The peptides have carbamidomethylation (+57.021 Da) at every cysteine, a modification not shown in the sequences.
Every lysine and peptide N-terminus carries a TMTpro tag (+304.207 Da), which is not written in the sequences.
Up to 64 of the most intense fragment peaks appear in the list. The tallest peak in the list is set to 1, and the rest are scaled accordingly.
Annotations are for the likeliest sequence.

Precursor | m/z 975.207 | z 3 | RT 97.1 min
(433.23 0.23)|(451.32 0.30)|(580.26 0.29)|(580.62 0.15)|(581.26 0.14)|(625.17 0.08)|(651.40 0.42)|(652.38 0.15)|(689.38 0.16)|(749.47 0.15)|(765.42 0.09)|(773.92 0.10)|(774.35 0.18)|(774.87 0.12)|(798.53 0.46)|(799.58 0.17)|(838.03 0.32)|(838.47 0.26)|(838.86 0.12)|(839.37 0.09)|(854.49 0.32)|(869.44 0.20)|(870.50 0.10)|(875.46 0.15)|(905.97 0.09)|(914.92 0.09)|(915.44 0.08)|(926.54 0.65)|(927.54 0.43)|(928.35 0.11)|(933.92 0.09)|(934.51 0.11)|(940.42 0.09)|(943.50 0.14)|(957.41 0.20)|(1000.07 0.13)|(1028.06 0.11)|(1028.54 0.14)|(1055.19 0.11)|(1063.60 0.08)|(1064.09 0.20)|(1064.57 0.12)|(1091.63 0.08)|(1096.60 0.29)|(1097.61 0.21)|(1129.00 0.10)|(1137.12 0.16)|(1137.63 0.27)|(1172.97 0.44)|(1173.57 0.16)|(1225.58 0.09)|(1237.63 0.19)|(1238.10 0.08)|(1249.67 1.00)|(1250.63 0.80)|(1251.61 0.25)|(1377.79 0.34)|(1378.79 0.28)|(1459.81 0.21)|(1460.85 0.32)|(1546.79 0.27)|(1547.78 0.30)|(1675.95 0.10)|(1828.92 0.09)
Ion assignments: 451.32 [y1 +K] | 580.26 [y2 +E] | 651.40 [y3 +A] | 798.53 [y4 +F] | 869.44 [y5 +A] | 926.54 [y6 +G] | 1096.60 [y8 +GI] | 1377.79 [y11 +PAL] | 689.38 [y11(2+)] | 838.03 [y14(2+) +PLS] | 433.23 [b1 +Q] | 875.46 [b5] | 1091.63 [b7 +TD] | 1249.67 [b9 +GT] | 1459.81 [b11 +PL] | 1546.79 [b12 +S] | 774.35 [b12(2+)] | 914.92 [b15(2+) +PAL] | 943.50 [b16(2+) +G] | 1028.54 [b18(2+) +IG] | 1137.12 [b20(2+) +AF] | 1172.97 [b21(2+) +A] | 1238.10 [y22-17(2+)] | 652.38 [y3 isotope] | 799.58 [y4 isotope] | 870.50 [y5 isotope] | 927.54 [y6 isotope] | 1097.61 [y8 isotope] | 1250.63 [b9 isotope] | 1378.79 [y11 isotope] | 1547.78 [b12 isotope]
Best match: QPMTLTDGTPLSPALGIGAFAEK [0.99]
Monoisotopic mass: 2922.6022 Da; Cleavages seen: 14 of 22; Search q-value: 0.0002; Protein: Formaldehyde dehydrogenase MscR, NAD/mycothiol-dependent / S-nitrosomycothiol reductase MscR (KY5_1139, A0A291Q3T2); Location: 115-137; Taxon: Streptomyces formicae; Order taken from the database: P2-L5, T6-D7, G8-T9, P10-L11, P13-L15

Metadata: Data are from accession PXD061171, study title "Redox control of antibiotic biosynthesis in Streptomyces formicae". Species: Streptomyces formicae. Digested with trypsin. Note that the data were acquired on Orbitrap Eclipse with CID fragmentation. Fragment m/z values are accurate only to about 0.5.